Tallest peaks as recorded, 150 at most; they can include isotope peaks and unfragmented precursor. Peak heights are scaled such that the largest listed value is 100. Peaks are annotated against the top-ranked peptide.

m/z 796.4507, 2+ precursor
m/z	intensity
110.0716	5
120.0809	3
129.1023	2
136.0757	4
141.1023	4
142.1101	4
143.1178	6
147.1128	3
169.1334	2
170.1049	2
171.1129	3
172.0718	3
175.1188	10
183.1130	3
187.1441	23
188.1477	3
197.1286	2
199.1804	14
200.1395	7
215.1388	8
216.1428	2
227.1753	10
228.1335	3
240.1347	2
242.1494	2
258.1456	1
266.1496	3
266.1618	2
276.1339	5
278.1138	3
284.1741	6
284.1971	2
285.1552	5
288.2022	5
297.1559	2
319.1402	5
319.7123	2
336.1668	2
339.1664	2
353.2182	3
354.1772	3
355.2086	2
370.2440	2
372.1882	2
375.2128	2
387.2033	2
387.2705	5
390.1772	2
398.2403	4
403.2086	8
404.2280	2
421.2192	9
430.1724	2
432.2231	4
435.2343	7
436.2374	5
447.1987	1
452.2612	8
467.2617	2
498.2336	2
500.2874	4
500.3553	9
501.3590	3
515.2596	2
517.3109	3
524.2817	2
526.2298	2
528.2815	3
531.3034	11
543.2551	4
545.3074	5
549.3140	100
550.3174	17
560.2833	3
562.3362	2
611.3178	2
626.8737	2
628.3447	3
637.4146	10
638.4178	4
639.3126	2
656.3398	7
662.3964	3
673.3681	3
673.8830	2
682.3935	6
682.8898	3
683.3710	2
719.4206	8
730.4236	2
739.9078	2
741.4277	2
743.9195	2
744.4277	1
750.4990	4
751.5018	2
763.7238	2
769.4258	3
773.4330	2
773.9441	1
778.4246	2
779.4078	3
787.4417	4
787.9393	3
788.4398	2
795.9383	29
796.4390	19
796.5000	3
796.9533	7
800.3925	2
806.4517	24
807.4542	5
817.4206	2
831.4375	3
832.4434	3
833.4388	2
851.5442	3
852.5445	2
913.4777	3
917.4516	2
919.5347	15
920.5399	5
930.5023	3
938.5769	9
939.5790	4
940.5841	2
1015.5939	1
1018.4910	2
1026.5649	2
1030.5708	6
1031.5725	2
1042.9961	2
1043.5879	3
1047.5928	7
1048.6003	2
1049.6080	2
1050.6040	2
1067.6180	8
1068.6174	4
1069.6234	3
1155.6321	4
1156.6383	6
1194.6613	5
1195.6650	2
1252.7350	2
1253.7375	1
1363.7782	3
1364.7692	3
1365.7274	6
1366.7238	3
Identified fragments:
y5 549.3140
y8 806.4517
y5 M+1 550.3174
y9 919.5347
a2 199.1804
b2 227.1753
y7 719.4206
y4 452.2612
internal PPAH 403.2086
y4-NH3 435.2343
b6-NH3 656.3398
y10 1047.5928
y10-NH3 1030.5708
y2 284.1741
y13 1365.7274
internal LG-CO 143.1178
y11 1194.6613
internal GNF 319.1402
y9 M+1 920.5399
imm(H) 110.0716
b5 545.3074
y8 M+1 807.4542
internal FQ 276.1339
internal LGN 285.1552
precursor-H2O++ 787.4417
internal LGNF 432.2231
b4 398.2403
b7-NH3 769.4258
imm(F) 120.0809
b6 673.3681
a5 517.3109
y13 M+1 1366.7238
b9 930.5023
internal GN 172.0718
b10 1043.5879
y6 662.3964
b9-NH3 913.4777
b5-NH3 528.2815
y1 147.1128
internal PPA 266.1496
precursor-H2O++ M+1 787.9393
internal LG 171.1129
y2-H2O 266.1618
internal LSG-H2O 240.1347
b3 284.1971
y10-NH3 M+1 1031.5725
precursor-H2O++ M+2 788.4398
internal QL 242.1494
b10-NH3 1026.5649
y10 M+3 1050.6040
y10 M+1 1048.6003
y10 M+2 1049.6080
y11 M+1 1195.6650
y14++ 739.9078
y13++ 683.3710
a4 370.2440
y3 355.2086
internal NFQ 390.1772
y1-H2O 129.1023
internal GNFQ 447.1987
a10 1015.5939
internal LSG 258.1456
Peptide: LLGNFQLSGIPPAHK (99%)
Theoretical neutral mass: 1590.8882 Da
Explained intensity: 51%
Bonds covered: 14 of 14
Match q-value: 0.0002
Species: Phaffia rhodozyma
Precursor neutral mass: 1590.887 Da
Order not shown by the fragments: none

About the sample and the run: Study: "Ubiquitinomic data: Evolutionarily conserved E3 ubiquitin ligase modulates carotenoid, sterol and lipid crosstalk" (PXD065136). The specimen is from Phaffia rhodozyma. Protein digestion was performed with trypsin. Instrument: Q Exactive HF-X, HCD.